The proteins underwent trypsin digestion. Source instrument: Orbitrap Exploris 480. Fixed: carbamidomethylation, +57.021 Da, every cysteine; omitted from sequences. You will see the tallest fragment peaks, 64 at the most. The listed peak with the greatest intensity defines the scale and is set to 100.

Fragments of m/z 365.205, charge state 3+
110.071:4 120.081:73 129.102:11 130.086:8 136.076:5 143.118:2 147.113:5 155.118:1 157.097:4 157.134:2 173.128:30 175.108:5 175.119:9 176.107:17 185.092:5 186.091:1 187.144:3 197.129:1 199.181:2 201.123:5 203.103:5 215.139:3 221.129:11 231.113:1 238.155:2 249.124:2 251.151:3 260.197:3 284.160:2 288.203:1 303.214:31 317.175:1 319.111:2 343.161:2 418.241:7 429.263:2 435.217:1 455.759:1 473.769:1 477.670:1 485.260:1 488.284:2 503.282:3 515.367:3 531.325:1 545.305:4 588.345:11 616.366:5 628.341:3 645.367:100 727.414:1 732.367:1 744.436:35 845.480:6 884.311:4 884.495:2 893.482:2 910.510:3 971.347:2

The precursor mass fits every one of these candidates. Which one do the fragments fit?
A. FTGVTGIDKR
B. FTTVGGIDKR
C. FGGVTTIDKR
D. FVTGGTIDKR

B, peptide FTTVGGIDKR. The b and y ion matches total 8 for A, 10 for B, 5 for C and 5 for D.

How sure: high, 99%
Fragment matches: immonium F = 120.08, int(VG-CO) = 129.10, int(VG) = 157.10, int(TV-CO) = 173.13, int(TT-CO) = 175.11, y1 = 175.12, int(TT-H2O) = 185.09, int(TV) = 201.12, int(TT) = 203.10, a2 = 221.13, b2-H2O = 231.11, b2 = 249.12, y2 = 303.21, int(GGID) = 343.16, y3 = 418.24, y9++ = 473.77, y4 = 531.33, y5 = 588.35, y6-NH3 = 628.34, y6 = 645.37, y7-NH3 = 727.41, y7 = 744.44, y8 = 845.48